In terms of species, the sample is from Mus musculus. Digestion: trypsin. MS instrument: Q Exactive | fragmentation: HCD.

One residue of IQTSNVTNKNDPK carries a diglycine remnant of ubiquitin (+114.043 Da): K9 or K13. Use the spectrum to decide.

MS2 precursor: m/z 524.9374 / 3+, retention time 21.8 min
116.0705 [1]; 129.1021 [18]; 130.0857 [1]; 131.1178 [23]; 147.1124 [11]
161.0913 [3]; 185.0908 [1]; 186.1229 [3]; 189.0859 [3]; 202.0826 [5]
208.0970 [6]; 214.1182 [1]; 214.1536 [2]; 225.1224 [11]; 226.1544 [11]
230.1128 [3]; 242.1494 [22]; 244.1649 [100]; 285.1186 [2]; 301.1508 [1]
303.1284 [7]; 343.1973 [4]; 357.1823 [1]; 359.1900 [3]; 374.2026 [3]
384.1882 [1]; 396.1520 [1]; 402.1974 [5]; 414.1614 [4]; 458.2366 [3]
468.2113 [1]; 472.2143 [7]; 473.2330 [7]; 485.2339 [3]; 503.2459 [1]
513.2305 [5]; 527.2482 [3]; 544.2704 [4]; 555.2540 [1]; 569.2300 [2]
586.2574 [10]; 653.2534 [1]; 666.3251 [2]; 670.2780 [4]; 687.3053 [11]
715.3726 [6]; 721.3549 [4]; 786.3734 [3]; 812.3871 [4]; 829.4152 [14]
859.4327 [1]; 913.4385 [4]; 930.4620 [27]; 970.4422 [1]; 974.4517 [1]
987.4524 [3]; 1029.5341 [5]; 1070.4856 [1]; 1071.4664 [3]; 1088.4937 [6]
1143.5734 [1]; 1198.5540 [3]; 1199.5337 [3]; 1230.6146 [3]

K9 accounts for y1 at 147.1124, y2 at 244.1649 and y3 at 359.1900, which K13 cannot do. The modification is located at K9, i.e. IQTSNVTNK(gg)NDPK.

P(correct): 99%
Marked peaks: y1 at 147.1124, y2 at 244.1649, y3 at 359.1900, y4 at 473.2330, y5 at 715.3726, y6 at 829.4152, y7 at 930.4620, y8 at 1029.5341, y9 at 1143.5734, y10 at 1230.6146, y11^2 at 666.3251, b2 at 242.1494, b3 at 343.1973, b5 at 544.2704, y1-H2O at 129.1021, y1-NH3 at 130.0857, y2-H2O at 226.1544, y6-NH3 at 812.3871, y7-NH3 at 913.4385, y12-H2O^2 at 721.3549, b2-NH3 at 225.1224, b5-NH3 at 527.2482, a2 at 214.1536, internal TS-CO at 161.0913, internal NV-CO at 186.1229, internal TS at 189.0859, internal SN at 202.0826, internal NV at 214.1182, internal QT at 230.1128, internal TSN-H2O at 285.1186, internal SNV at 301.1508, internal TSN at 303.1284, internal TSNV at 402.1974, internal TNK(gg) at 458.2366, internal K(gg)ND at 472.2143, internal NK(gg)ND at 586.2574